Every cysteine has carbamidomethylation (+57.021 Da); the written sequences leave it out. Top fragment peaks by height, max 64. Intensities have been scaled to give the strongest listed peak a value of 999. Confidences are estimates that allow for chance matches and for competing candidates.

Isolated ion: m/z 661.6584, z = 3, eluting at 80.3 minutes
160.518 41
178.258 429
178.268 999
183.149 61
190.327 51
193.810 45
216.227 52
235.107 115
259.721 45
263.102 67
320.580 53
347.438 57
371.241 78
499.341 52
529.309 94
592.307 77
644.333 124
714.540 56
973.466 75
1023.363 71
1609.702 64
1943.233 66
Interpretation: DFFNYLPLSNQDSAPVR
Certainty: probable
Could also be: none
Explained intensity: 23% | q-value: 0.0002 | Protein: Propionyl-CoA carboxylase beta chain, mitochondrial (PCCB, A0A096MWL0) | Protein positions: 300-316
Matched peaks:
160.518 41 ?
178.258 429 ?
178.268 999 ?
183.149 61 ?
190.327 51 ?
193.810 45 ?
216.227 52 ?
235.107 115 a_2+
259.721 45 ?
263.102 67 b_2+
320.580 53 ?
347.438 57 ?
371.241 78 y_3+
499.341 52 ?
529.309 94 y_5+
592.307 77 y_11++
644.333 124 y_6+
714.540 56 ?
973.466 75 y_9+
1023.363 71 ?
1609.702 64 ?
1943.233 66 ?

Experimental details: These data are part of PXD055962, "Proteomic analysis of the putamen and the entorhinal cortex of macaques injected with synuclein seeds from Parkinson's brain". Recorded for this sample: organism: Papio (baboon). Proteins were subjected to digestion with trypsin. Spectra from Orbitrap Fusion Lumos, fragmentation method HCD.